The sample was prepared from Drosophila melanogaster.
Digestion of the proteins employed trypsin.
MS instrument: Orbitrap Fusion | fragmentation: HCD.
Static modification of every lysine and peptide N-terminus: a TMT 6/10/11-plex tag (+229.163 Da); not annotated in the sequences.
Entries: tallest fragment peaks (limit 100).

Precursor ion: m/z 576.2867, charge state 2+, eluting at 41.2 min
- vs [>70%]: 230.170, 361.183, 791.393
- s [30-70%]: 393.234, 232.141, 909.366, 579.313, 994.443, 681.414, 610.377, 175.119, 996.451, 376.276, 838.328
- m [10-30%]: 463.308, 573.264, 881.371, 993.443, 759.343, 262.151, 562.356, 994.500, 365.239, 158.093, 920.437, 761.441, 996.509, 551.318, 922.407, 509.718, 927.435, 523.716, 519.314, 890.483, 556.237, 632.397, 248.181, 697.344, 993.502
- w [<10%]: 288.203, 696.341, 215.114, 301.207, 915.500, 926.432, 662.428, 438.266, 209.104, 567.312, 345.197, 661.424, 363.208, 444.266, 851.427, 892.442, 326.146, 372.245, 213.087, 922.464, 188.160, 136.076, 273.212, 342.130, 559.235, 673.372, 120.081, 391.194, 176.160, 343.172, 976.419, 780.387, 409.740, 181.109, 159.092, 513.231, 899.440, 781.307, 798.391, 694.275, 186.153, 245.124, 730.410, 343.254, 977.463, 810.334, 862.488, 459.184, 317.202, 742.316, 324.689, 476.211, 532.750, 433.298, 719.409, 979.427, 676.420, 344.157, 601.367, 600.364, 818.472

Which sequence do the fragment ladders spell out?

Precursor neutral mass is 1150.559 Da (m/z 576.2867, charge state 2+).

Beginning at water plus a proton (19.018), read the y ions from the C-terminus:
y1 175.119: +156.101 = R
y2 232.141: +57.022 = G
y3 361.183: +129.042 = E
y4 476.211: +115.028 = D
y5 573.264: +97.053 = P
y6 759.343: +186.079 = W
From the end of the y ladder to the whole peptide (MH+): 392.22 = Y with the terminal +229.16

Beginning at a proton (1.007), read the b ions from the N-terminus:
b1 393.234: +392.227 = Y with the terminal +229.16
b2 579.313: +186.079 = W
b4 791.393: +212.080 = a gap that fits D + P (order open)
b5 920.437: +129.044 = E
b6 977.463: +57.026 = G
Remainder from the last b ion to MH+ minus water: 156.09 = R

Matched to YWPDEGR, 1150.561 Da calc.

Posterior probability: 0.99
Ion assignments: 136.08 [immonium Y]; 158.09 [y1-NH3]; 159.09 [immonium W]; 175.12 [y1]; 215.11 [y2-NH3]; 230.17 [whole tag]; 232.14 [y2]; 342.13 [internal-PDE]; 343.17 [y3-H2O]; 344.16 [y3-NH3]; 361.18 [y3]; 365.24 [a1]; 393.23 [b1]; 459.18 [y4-NH3]; 476.21 [y4]; 551.32 [a2]; 556.24 [y5-NH3]; 573.26 [y5]; 579.31 [b2]; 742.32 [y6-NH3]; 759.34 [y6]; 791.39 [b4]; 892.44 [a5]; 920.44 [b5]; 977.46 [b6]